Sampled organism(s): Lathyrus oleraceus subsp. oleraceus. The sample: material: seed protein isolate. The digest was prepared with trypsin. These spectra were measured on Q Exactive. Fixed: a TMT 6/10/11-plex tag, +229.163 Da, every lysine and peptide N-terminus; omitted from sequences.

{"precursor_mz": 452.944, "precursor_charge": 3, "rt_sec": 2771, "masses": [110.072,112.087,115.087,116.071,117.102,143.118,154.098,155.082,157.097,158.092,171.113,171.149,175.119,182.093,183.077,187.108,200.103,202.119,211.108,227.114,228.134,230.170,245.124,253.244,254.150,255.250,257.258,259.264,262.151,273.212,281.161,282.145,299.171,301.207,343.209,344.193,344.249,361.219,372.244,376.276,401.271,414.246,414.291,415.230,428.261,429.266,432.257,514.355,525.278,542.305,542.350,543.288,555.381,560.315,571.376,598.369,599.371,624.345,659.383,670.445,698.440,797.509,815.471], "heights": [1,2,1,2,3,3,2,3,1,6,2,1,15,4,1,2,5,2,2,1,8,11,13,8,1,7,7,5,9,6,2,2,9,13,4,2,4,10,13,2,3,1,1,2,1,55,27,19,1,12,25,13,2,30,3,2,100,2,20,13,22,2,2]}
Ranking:
1) AAGIGVVQAVSR (99%)
Molecular formula: C56[13C]4H106N17[15N]O17
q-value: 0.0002
Species: Pisum sativum
Precursor neutral mass: 1355.810 Da
Peak labels: 112.087 = R-17 immonium; 143.118 = internal GI-28; 157.097 = internal GV; 158.092 = y1-17; 171.113 = internal GI; 175.119 = y1; 187.108 = internal VS; 200.103 = internal QA; 228.134 = internal VQ; 230.170 = whole tag; 245.124 = y2-17; 262.151 = y2; 273.212 = a1; 299.171 = internal VQA; 301.207 = b1; 343.209 = y3-18; 344.193 = y3-17; 344.249 = a2; 361.219 = y3; 372.244 = b2; 401.271 = a3; 414.246 = y4-18; 415.230 = y4-17; 429.266 = b3; 432.257 = y4; 514.355 = a4; 542.305 = y5-18; 542.350 = b4; 543.288 = y5-17; 560.315 = y5; 571.376 = a5; 599.371 = b5; 659.383 = y6; 670.445 = a6; 698.440 = b6; 797.509 = b7; 815.471 = y8